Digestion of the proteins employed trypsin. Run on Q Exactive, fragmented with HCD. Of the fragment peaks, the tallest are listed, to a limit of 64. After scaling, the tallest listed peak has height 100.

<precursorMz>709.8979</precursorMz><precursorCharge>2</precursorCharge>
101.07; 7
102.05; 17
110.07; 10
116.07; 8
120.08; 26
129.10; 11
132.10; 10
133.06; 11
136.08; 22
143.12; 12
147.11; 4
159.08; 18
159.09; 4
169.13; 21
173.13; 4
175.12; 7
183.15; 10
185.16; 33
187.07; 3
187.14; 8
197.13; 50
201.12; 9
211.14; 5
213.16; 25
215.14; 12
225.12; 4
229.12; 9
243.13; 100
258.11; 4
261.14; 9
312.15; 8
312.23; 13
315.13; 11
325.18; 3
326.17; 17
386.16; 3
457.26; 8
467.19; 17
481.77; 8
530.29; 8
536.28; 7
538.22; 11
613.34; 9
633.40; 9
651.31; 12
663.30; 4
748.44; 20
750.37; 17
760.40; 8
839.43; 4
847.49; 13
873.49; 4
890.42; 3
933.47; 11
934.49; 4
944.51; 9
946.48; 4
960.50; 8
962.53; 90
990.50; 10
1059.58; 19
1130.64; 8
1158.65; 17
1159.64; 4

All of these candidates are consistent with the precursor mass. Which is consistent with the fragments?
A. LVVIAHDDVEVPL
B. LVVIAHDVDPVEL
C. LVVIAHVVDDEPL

It is B, LVVIAHDVDPVEL. The number of matched b and y ions is 8 for A, 12 for B and 4 for C.

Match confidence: 99%
Explained peaks:
* 243.13 = y2-H2O
* 962.53 = b9
* 197.13 = int(PV)
* 185.16 = a2
* 213.16 = b2
* 169.13 = int(PV-CO)
* 748.44 = b7
* 1059.58 = b10
* 102.05 = imm E
* 1158.65 = b11
* 326.17 = int(PVE)
* 467.19 = int(HDVD)
* 312.23 = b3
* 132.10 = y1
* 110.07 = imm H
* 201.12 = int(VE-CO)
* 229.12 = int(VE)
* 261.14 = y2
* 633.40 = b6
* 944.51 = b9-H2O
* 481.77 = b9++
* 530.29 = b10++
* 457.26 = y4
* 312.15 = int(VDP)